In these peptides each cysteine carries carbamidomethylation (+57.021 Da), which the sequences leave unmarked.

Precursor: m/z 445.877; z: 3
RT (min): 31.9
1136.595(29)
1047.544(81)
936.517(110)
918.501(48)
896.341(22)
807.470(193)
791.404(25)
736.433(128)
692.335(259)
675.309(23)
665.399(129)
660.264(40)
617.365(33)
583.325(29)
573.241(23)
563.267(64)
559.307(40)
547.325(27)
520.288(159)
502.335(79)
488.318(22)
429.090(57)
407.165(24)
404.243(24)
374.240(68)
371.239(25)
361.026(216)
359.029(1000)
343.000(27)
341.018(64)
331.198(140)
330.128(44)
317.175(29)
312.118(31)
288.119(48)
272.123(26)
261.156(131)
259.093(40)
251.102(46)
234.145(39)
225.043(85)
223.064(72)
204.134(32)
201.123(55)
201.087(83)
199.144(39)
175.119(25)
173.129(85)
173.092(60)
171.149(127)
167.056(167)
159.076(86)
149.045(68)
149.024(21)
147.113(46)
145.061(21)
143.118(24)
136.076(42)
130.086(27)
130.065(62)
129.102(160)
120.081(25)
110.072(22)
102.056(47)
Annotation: 147.11 [y1], 563.27 [y5], 573.24 [b4], 660.26 [b5], 129.10 [y1-H2O], 130.09 [y1-NH3], 102.06 [imm. E]
Possible peptides:
- DRWDSISEAEK (90%)
Modified residues: none; Formula: C56H86N16O22; Bonds covered: 4 of 10; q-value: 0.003; Residues the ladder does not order: D1-D4, S7-E10

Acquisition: Material from Candida albicans was analysed. The study develops mass spectrometry and bioinformatics pipelines to detect low-level amino acid misincorporation across the Candida albicans proteome. It compares a wild-type strain with an engineered strain that misincorporates leucine at high levels at CUG codons. Each lysate was split into 8 gel fractions, and the fractions were reinjected using exclusion lists. Recorded for this sample: strain: T0; genotype: wild type; material: cells; medium: YPD; time: exponential phase (OD 1.0-1.5). The proteins were cleaved with trypsin. For these measurements the instrument was Q Exactive.